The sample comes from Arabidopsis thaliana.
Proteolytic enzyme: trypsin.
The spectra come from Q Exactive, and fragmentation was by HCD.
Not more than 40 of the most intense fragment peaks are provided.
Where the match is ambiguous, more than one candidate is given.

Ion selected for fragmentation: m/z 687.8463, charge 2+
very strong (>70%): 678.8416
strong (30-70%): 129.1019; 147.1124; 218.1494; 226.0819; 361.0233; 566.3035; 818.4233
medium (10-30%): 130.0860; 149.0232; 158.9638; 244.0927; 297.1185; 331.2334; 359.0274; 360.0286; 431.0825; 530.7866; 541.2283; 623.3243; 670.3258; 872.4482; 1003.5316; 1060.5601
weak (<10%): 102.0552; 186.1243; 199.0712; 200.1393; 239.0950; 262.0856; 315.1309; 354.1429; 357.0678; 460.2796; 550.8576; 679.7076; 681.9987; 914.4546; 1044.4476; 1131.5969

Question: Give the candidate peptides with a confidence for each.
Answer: ENAGGKETQELAK (confidence 0.99)

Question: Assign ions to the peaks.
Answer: 102.0552 a1, 129.1019 y1-18, 130.0860 y1-17, 147.1124 y1, 186.1243 internal GK, 200.1393 y2-18, 218.1494 y2, 226.0819 b2-18, 244.0927 b2, 297.1185 b3-18, 315.1309 b3, 331.2334 y3, 354.1429 b4-18, 460.2796 y4, 530.7866 y10^2+, 566.3035 y11^2+, 623.3243 y12^2+, 678.8416 precursor-18^2+, 818.4233 y7, 1003.5316 y9, 1044.4476 b10, 1060.5601 y10, 1131.5969 y11

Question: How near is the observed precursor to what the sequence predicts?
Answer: Against the calculated m/z of 687.8466, the error is -0.5 ppm.

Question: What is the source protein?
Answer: DEK domain-containing chromatin-associated protein 3 (DEK3, Q9SUA1), residues 30 to 42; number of other genes with the same peptide: 3.